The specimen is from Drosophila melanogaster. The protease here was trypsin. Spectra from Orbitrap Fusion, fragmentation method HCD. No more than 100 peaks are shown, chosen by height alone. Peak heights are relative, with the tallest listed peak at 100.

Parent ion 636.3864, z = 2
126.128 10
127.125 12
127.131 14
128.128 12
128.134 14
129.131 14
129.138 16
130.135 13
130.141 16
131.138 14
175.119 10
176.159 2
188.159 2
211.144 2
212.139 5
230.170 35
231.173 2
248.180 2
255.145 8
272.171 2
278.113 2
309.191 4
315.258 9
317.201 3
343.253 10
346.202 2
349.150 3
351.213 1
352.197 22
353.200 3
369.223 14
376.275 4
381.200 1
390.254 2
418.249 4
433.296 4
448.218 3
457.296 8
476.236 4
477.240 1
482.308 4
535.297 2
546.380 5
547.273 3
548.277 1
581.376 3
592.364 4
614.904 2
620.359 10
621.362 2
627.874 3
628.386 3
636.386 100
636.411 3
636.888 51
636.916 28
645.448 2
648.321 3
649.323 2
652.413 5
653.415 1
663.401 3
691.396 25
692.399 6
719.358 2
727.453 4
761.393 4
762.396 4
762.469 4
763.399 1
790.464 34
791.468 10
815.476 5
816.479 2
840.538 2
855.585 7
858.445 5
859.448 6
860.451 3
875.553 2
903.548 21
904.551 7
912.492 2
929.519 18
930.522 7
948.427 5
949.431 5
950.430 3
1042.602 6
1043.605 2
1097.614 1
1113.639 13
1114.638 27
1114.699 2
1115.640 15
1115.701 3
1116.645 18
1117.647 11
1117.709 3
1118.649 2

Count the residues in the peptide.
Number of residues: 9.

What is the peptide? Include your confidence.
[TMT6plex]-INYAVLPPR (prob. 0.99)

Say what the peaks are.
126.128 -> tag reporter; 127.125 -> tag reporter; 127.131 -> tag reporter; 128.128 -> tag reporter; 128.134 -> tag reporter; 129.131 -> tag reporter; 129.138 -> tag reporter; 130.135 -> tag reporter; 130.141 -> tag reporter; 131.138 -> tag reporter; 175.119 -> y1; 211.144 -> int. LP; 230.170 -> tag ion; 231.173 -> tag ion+i; 255.145 -> y2-NH3; 272.171 -> y2; 278.113 -> int. NY; 315.258 -> a1; 343.253 -> b1; 349.150 -> int. NYA; 351.213 -> y3-H2O; 352.197 -> y3-NH3; 353.200 -> y3-NH3+i; 369.223 -> y3; 448.218 -> int. NYAV; 457.296 -> b2; 482.308 -> y4; 581.376 -> y5; 592.364 -> a3; 620.359 -> b3; 621.362 -> b3+i; 627.874 -> precursor-NH3(2+); 636.386 -> precursor(2+); 636.888 -> precursor(2+)+i; 652.413 -> y6; 653.415 -> y6+i; 663.401 -> a4; 691.396 -> b4; 692.399 -> b4+i; 762.469 -> a5; 790.464 -> b5; 791.468 -> b5+i; 815.476 -> y7; 816.479 -> y7+i; 875.553 -> a6; 903.548 -> b6; 904.551 -> b6+i; 912.492 -> y8-NH3; 929.519 -> y8; 930.522 -> y8+i
Looks chimeric with: [TMT6plex]-MDATANDVPPEFNVR, charge 3, m/z 635.65; its peaks: 476.236 -> b2; 535.297 -> y4; 547.273 -> b3; 648.321 -> b4; 719.358 -> b5; 761.393 -> y6; 858.445 -> y7; 948.427 -> b7